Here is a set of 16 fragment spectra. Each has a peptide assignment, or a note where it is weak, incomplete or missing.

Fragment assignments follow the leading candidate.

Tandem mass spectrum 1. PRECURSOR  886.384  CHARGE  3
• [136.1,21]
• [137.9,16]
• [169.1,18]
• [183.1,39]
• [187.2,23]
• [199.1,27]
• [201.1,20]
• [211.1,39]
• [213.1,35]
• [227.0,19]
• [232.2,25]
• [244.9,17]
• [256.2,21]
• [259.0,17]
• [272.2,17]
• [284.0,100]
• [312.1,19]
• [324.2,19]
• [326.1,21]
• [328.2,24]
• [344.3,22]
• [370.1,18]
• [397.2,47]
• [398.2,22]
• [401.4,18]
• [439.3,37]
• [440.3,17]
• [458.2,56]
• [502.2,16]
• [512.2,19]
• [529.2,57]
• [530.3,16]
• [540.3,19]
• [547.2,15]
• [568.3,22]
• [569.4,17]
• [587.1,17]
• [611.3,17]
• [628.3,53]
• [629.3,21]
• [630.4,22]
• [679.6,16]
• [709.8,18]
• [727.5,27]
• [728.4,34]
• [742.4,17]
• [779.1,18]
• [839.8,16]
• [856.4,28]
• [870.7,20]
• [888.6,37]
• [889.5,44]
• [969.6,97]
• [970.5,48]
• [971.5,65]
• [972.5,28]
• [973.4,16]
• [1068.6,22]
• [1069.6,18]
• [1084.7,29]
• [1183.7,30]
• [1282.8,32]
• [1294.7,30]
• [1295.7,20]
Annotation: none made
Candidates: not identified

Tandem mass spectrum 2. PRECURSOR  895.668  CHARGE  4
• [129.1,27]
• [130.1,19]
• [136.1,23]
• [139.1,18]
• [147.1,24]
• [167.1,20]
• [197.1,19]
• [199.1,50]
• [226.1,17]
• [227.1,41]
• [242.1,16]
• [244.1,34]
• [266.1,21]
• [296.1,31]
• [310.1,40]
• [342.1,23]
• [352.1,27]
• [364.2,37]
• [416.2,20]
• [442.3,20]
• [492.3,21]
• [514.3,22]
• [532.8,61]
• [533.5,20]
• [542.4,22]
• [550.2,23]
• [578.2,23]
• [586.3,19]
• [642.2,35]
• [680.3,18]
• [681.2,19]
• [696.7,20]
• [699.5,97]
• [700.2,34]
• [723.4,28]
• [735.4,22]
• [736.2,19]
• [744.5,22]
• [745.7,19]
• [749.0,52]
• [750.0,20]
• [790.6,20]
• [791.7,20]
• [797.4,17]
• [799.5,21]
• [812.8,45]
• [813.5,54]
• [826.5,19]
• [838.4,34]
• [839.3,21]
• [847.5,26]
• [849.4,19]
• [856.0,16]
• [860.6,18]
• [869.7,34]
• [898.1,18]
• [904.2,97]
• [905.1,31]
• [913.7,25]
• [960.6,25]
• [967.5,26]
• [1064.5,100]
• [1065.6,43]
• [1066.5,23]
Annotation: none made
Candidates: no reliable match

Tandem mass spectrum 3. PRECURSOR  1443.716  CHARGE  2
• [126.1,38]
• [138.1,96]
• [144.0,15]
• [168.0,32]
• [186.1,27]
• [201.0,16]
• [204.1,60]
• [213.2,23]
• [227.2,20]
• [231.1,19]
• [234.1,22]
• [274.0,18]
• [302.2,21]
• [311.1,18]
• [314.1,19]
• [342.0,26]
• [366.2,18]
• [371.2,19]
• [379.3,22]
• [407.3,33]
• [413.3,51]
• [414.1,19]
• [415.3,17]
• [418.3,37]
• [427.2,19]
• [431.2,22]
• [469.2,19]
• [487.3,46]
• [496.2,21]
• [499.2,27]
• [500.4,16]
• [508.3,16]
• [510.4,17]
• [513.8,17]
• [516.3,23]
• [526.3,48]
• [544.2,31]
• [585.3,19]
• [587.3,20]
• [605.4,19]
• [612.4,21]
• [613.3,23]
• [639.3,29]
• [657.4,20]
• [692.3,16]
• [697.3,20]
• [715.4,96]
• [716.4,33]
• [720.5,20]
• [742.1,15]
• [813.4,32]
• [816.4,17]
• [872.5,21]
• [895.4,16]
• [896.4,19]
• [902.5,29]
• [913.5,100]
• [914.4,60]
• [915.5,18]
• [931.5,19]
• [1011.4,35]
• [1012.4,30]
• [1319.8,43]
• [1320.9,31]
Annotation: none made
Candidates: no reliable match

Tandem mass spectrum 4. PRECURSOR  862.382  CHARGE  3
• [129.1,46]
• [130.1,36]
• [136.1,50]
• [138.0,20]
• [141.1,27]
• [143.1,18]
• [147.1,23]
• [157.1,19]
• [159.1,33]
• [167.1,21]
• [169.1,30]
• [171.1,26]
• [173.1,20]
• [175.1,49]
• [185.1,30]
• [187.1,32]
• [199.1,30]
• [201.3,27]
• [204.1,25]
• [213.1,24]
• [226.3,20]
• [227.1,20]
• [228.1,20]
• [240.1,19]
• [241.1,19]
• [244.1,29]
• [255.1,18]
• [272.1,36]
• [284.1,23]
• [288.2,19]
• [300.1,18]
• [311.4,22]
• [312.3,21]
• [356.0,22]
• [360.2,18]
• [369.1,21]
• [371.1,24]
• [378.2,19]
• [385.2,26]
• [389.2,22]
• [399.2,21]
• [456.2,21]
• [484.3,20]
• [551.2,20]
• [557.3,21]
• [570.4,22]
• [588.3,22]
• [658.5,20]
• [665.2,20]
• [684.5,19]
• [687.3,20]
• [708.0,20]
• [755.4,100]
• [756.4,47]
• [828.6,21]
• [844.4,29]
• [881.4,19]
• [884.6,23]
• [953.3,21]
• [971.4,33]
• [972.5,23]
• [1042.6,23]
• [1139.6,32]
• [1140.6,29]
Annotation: none made
Candidates: unassigned

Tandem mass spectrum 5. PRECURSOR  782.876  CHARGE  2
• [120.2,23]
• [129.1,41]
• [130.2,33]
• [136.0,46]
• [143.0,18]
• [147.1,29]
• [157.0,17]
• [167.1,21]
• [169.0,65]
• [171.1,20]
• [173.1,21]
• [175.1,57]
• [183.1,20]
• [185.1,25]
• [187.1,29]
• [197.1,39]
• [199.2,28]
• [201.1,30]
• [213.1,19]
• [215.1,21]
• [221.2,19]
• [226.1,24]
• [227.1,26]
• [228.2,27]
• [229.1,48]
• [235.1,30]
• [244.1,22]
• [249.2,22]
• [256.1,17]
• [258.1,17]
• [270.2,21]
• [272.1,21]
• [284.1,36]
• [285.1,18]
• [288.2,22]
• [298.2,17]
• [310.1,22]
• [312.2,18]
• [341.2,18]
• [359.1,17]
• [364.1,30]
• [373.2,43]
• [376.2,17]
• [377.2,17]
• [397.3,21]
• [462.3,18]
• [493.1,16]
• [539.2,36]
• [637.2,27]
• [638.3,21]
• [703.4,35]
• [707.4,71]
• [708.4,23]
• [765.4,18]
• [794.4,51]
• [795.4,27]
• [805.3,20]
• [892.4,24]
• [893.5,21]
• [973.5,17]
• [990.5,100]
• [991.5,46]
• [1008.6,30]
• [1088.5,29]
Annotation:
y1 +R 175.1
y3 +PT 373.2
y5 +PS(ph) 637.2
y7 +PA 805.3
y8 +S 892.4
y10 +PV 1088.5
b2 +ID 229.1
b3 +F 376.2
y1-H2O 157.0
y2-H2O 258.1
y5-H3PO4 539.2
y7-H3PO4 707.4
y8-H3PO4 794.4
y10-H3PO4 990.5
a2 201.1
y8-H3PO4 isotope 795.4
Candidates:
  IDFTPVSPAPS(ph)PTR	firm, 98%
Elemental formula: C67H106N17O24P

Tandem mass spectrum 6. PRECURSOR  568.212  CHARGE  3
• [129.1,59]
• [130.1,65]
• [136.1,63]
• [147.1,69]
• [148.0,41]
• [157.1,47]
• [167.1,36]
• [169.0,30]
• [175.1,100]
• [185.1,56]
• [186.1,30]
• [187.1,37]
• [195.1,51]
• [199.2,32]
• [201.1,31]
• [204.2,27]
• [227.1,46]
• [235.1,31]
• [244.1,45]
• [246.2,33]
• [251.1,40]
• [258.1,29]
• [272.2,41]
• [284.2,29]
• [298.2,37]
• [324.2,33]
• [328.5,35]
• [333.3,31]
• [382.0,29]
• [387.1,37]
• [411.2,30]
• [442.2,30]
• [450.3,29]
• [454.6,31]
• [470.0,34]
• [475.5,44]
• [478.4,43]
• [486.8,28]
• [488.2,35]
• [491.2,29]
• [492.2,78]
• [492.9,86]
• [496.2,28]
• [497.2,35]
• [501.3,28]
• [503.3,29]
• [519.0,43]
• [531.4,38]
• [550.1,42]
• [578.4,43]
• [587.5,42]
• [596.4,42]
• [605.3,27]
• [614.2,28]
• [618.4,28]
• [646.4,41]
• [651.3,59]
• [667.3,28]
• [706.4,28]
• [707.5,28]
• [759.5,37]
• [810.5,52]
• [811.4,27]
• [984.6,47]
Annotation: none made
Candidates: no confident match

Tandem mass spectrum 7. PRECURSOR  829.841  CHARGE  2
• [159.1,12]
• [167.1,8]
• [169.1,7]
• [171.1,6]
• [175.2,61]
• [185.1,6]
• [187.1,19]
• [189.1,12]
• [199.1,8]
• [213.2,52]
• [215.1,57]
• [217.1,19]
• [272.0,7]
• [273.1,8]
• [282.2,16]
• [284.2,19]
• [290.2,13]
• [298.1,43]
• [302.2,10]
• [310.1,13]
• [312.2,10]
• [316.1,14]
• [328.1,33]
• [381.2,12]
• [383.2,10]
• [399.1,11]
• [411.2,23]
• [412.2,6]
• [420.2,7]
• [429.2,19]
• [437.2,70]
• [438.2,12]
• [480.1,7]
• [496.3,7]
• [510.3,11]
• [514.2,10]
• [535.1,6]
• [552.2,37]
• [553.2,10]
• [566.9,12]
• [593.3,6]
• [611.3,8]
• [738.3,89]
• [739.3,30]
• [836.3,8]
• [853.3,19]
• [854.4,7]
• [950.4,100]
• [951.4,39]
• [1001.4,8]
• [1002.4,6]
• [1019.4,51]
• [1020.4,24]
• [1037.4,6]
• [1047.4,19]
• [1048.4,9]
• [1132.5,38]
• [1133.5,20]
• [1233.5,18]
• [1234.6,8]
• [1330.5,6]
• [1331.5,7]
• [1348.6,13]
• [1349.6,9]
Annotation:
y1 +R 175.2
y2 +D 290.2
y3 +F 437.2
y4 +D 552.2
y5 +W 738.3
y6 +D 853.3
y7 +P 950.4
y10 +TLS(ph) 1331.5
b2 +(ac)-AV 213.2
b3 +D 328.1
b4 +T 429.2
y2-H2O 272.0
y2-NH3 273.1
y3-NH3 420.2
y4-NH3 535.1
y6-NH3 836.3
y8-H3PO4 1019.4
y8-H3PO4 2+ 510.3
y9-H3PO4 1132.5
y9-H3PO4 2+ 566.9
y10-H3PO4 1233.5
y11-H3PO4 1348.6
b3-H2O 310.1
b4-H2O 411.2
b6-H3PO4 611.3
a2 185.1
immonium W 159.1
y3 isotope 438.2
y4 isotope 553.2
y5 isotope 739.3
y6 isotope 854.4
y7 isotope 951.4
y8-H3PO4 isotope 1020.4
y9-H3PO4 isotope 1133.5
y10-H3PO4 isotope 1234.6
y11-H3PO4 isotope 1349.6
Candidates:
  (ac)-AVDTLS(ph)PDWDFDR	firm, 99%
Elemental formula: C70H100N17O28P

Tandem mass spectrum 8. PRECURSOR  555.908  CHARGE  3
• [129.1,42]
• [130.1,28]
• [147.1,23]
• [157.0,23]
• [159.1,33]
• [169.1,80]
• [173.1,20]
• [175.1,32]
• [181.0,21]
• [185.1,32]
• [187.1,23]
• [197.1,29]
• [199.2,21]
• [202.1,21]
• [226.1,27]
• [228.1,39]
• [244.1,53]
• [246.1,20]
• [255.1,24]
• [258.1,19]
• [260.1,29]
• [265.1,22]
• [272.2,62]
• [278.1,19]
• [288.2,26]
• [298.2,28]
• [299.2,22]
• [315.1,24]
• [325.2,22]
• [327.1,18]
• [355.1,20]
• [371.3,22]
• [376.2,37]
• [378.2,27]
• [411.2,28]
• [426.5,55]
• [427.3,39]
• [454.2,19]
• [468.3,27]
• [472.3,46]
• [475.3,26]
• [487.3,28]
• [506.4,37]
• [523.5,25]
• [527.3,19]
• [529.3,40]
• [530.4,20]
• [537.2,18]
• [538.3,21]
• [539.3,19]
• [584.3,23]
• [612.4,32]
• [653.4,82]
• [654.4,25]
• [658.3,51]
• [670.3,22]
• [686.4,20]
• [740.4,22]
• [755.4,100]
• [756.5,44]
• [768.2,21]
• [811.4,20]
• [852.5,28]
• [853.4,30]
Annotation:
y1 +R 175.1
y2 +P 272.2
y3 +V 371.3
y4 +T 472.3
y6 +GE 658.3
y7 +P 755.4
y7 2+ 378.2
y8 +P 852.5
y8 2+ 426.5
b2 +SN 202.1
y2-NH3 255.1
y5-NH3 584.3
y9-H3PO4 2+ 468.3
b2-NH3 185.1
p-H3PO4 3+ 523.5
y7 isotope 756.5
Candidates:
  SNDTSQT(ph)PPGETVPR	tentative, 60%
  SNDT(ph)SQTPPGETVPR	speculative, 20%
  SNDTS(ph)QTPPGETVPR	speculative, 15%

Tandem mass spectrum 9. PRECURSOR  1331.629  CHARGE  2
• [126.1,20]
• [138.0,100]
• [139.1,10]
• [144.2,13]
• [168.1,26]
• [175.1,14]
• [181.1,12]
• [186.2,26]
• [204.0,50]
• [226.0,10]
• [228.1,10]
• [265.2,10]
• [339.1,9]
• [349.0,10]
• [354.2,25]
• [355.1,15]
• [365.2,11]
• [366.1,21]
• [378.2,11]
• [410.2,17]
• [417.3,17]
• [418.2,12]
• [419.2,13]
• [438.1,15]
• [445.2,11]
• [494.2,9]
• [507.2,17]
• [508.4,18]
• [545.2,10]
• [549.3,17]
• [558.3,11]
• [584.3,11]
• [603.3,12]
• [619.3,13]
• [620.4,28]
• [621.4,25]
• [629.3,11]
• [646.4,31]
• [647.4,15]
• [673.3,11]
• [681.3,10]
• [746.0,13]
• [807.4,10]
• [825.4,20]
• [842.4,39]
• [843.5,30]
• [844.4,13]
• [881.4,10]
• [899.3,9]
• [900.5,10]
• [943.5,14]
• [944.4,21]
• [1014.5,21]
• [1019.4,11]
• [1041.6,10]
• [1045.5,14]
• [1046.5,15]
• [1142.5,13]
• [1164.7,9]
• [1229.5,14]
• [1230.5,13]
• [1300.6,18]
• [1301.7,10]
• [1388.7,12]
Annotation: none made
Candidates: no reliable match

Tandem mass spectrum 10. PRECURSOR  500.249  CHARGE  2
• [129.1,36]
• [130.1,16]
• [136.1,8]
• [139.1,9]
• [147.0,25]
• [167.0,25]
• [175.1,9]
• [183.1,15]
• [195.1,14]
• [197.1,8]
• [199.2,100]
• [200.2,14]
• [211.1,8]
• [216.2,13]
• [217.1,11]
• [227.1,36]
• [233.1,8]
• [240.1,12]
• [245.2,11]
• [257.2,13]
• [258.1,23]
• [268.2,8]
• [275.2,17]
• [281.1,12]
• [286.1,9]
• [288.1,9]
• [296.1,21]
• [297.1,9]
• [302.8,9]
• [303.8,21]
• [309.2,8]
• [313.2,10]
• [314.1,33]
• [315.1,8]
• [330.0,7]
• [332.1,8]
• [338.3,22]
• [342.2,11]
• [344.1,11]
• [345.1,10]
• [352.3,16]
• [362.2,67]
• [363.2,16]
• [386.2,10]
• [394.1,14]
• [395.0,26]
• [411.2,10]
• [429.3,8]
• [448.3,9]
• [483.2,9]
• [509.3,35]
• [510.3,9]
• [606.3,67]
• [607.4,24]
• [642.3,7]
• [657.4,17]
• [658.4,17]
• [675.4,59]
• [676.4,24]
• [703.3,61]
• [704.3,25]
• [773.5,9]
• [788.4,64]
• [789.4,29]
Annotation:
y1 +K 147.0
y2 +Q 275.2
y3 +S 362.2
y4 +F 509.3
y5 +P 606.3
y5 2+ 303.8
b2 +IL 227.1
b3 +S(ph) 394.1
y1-H2O 129.1
y2-H2O 257.2
y2-NH3 258.1
y6-H3PO4 675.4
y7-H3PO4 788.4
b3-H3PO4 296.1
a2 199.2
y3 isotope 363.2
y4 isotope 510.3
y5 isotope 607.4
y6-H3PO4 isotope 676.4
y7-H3PO4 isotope 789.4
Candidates:
  ILS(ph)PFSQK	firm, 99%
Elemental formula: C43H71N10O15P

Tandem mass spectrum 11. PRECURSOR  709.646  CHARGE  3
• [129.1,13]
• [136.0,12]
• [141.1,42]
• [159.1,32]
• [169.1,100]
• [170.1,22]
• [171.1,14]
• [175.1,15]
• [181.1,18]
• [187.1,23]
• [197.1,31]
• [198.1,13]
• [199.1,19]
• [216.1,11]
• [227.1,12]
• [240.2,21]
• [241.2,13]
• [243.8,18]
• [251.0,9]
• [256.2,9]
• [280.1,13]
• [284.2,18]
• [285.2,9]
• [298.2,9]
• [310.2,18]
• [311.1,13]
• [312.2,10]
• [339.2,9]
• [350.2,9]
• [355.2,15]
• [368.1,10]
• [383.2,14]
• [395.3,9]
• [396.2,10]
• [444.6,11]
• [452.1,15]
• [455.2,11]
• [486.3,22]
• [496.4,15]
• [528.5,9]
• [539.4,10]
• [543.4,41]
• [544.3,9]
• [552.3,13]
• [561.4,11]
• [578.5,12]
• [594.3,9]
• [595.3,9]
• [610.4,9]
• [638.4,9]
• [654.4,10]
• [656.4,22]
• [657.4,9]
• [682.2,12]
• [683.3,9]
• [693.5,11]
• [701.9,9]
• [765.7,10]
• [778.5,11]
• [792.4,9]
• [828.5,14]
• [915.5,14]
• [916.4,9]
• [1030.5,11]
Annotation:
y1 +R 175.1
y4 +PLT 486.3
y4 2+ 243.8
y5 +G 543.4
y6 +L 656.4
y8 +GD 828.5
y9 +S 915.5
y10 +D 1030.5
b2 +SV 187.1
b4 +ST(ph) 455.2
b5 +P 552.3
y6-H2O 638.4
b2-H2O 169.1
b3-H2O 256.2
a2 159.1
y5 isotope 544.3
y6 isotope 657.4
y9 isotope 916.4
Candidates:
  SVST(ph)PSDAGSQDSGDLGPLTR	tentative, 40%
  SVS(ph)TPSDAGSQDSGDLGPLTR	speculative, 25%
  SVSTPSDAGS(ph)QDSGDLGPLTR	speculative, 20%
  SVSTPS(ph)DAGSQDSGDLGPLTR	speculative, 10%

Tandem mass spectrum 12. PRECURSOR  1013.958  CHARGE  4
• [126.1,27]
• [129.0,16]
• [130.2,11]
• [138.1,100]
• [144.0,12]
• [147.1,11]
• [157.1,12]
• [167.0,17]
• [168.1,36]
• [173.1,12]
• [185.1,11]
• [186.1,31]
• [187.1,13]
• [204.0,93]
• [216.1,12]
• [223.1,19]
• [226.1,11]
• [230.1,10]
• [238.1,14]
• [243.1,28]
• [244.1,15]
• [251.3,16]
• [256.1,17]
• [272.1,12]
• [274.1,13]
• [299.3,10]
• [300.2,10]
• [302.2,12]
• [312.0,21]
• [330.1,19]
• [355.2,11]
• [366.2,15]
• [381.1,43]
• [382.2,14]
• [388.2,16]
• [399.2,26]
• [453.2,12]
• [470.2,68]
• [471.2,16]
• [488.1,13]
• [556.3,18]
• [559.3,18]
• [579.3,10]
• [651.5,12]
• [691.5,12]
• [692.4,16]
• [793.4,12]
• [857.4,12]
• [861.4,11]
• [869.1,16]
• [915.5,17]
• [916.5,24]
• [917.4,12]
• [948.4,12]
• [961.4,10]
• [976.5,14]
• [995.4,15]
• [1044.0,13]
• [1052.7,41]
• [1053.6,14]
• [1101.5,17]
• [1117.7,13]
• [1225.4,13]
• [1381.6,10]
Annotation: none made
Candidates: unknown

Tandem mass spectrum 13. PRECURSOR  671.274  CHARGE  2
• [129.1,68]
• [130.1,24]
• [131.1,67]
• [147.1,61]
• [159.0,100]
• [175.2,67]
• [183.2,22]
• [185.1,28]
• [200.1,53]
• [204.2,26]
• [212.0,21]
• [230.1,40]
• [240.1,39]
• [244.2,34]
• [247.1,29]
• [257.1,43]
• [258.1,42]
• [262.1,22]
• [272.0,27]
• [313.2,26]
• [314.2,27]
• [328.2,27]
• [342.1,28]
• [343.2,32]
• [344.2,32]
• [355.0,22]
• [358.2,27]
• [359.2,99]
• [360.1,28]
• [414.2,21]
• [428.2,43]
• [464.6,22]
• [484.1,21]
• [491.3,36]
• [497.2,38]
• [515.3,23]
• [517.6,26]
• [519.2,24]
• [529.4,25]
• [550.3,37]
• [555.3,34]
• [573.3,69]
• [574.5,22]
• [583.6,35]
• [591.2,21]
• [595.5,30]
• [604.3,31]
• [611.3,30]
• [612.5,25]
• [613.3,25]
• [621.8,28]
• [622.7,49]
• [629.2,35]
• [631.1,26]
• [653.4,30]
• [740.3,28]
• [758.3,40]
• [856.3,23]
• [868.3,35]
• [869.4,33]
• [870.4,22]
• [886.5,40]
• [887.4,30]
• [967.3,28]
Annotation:
y1 +R 175.2
y2 +S 262.1
y3 +P 359.2
y5 +SS(ph) 613.3
y7 +EN 856.3
b2 +SA 159.0
b3 +A 230.1
b4 +Q 358.2
y3-NH3 342.1
y4-H3PO4 428.2
y5-H3PO4 515.3
y6-H3PO4 629.2
y7-H3PO4 758.3
y8-H3PO4 886.5
y8-NH3 967.3
b3-H2O 212.0
a2 131.1
p-H3PO4 2+ 622.7
y3 isotope 360.1
Candidates:
  SAAQQENSS(ph)PSR	fair, 75%
  SAAQQENS(ph)SPSR	speculative, 25%

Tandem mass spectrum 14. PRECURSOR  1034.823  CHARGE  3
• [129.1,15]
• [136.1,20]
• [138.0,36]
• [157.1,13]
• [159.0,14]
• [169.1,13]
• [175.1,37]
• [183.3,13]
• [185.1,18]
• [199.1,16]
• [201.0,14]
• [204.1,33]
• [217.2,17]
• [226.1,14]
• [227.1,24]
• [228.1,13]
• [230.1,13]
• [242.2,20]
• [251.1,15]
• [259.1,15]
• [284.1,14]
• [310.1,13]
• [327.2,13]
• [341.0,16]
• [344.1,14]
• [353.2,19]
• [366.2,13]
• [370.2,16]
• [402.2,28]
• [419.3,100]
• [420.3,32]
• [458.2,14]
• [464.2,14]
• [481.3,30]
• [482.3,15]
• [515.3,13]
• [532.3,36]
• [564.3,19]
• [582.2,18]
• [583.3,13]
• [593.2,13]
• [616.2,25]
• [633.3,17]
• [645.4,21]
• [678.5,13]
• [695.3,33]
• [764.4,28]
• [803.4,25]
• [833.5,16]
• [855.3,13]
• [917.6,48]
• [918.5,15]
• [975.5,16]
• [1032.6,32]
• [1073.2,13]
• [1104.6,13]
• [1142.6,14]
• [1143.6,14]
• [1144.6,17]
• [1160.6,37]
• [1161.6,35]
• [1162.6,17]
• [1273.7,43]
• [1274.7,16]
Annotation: none made
Candidates: unidentified

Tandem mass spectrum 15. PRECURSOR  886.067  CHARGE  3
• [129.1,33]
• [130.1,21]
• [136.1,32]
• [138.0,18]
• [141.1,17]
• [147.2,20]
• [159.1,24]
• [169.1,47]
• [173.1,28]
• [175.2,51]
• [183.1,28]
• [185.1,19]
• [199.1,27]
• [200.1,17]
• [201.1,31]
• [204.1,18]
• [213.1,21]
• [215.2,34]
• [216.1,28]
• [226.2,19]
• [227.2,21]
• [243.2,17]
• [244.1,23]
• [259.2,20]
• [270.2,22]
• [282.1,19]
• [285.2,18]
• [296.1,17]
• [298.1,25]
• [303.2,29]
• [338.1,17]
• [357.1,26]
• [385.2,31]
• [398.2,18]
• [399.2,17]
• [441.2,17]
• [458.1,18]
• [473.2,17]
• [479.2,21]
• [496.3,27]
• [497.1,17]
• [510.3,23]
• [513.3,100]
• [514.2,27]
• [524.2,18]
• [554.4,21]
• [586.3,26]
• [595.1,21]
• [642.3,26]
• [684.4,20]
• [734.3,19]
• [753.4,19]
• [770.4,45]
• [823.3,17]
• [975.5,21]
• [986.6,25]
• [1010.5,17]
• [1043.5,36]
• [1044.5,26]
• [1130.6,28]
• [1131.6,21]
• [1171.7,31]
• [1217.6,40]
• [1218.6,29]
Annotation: none made
Candidates: unknown

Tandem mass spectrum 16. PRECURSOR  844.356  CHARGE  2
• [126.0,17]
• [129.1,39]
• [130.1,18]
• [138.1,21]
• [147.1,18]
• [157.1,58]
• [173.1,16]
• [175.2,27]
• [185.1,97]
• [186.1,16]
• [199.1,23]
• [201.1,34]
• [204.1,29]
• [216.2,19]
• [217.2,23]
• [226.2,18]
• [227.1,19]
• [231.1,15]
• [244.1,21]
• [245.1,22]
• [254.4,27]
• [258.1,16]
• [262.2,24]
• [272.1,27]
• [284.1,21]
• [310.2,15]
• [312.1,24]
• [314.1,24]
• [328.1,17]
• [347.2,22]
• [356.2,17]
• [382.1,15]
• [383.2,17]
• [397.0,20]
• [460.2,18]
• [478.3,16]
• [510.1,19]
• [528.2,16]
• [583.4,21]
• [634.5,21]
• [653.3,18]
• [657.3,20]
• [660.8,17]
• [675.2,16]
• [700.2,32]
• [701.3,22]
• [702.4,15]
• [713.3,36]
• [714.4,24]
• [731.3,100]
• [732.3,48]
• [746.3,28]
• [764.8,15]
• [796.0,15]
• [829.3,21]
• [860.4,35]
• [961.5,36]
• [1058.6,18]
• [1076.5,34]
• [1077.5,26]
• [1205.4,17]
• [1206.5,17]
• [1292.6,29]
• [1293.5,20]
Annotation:
y1 +R 175.2
y2 +S 262.2
y4 +SE 478.3
y7 +PSS(ph) 829.3
b2 +LA 185.1
y2-H2O 244.1
y2-NH3 245.1
y4-H2O 460.2
y6-H3PO4 634.5
y7-H3PO4 731.3
y8-H3PO4 860.4
y9-H3PO4 961.5
y10-H3PO4 1076.5
y11-H3PO4 1205.4
y12-H3PO4 1292.6
a2 or y1-H2O 157.1
y10-H3PO4 isotope 1077.5
y12-H3PO4 isotope 1293.5
Candidates:
  LALSEDTEPSS(ph)SESR	tentative, 40%
  LALSEDTEPS(ph)SSESR	speculative, 30%
  LALSEDTEPSSS(ph)ESR	speculative, 15%
  LALSEDTEPSSSES(ph)R	speculative, 10%

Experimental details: This one is from Mus musculus. Instrument: Orbitrap Fusion Lumos. Low-resolution MS/MS; allow 0.5 m/z on fragment masses.